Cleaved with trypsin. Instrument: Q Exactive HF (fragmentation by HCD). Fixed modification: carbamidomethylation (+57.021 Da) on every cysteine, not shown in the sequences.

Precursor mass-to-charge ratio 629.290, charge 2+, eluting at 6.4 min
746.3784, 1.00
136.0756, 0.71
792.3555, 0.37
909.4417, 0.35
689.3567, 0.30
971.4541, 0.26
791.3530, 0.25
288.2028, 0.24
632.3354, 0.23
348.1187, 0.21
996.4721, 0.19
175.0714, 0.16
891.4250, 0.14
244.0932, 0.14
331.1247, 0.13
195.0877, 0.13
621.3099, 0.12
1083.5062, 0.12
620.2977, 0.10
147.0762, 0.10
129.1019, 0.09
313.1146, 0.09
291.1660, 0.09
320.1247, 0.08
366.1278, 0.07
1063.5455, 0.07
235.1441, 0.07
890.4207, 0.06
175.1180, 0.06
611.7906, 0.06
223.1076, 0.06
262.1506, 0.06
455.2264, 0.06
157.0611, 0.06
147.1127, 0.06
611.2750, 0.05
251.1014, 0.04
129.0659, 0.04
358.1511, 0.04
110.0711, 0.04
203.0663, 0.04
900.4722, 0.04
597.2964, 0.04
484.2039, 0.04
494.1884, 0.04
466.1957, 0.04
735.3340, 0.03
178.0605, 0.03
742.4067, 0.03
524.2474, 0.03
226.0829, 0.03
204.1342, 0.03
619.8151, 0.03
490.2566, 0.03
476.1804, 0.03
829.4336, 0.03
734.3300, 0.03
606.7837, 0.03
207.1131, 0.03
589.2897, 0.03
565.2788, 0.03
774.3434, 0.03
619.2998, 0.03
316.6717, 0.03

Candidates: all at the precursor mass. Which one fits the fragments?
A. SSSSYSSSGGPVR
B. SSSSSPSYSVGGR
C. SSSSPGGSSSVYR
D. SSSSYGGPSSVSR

The answer is SSSSYGGPSSVSR, option D.

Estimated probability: 99%
Fragment annotation: {"imm(Y)": 136.0756, "a2": 147.0762, "b2-H2O": 157.0611, "b2": 175.0714, "y1": 175.1180, "internal-SY-CO": 223.1076, "b3-H2O": 244.0932, "internal-SY": 251.1014, "y2": 262.1506, "y6(2+)": 316.6717, "b4-H2O": 331.1247, "y9(2+)": 455.2264, "b5-H2O": 494.1884, "y6": 632.3354, "y7": 689.3567, "y8": 746.3784, "y9-H2O": 891.4250, "y9": 909.4417, "y10": 996.4721, "y11": 1083.5062}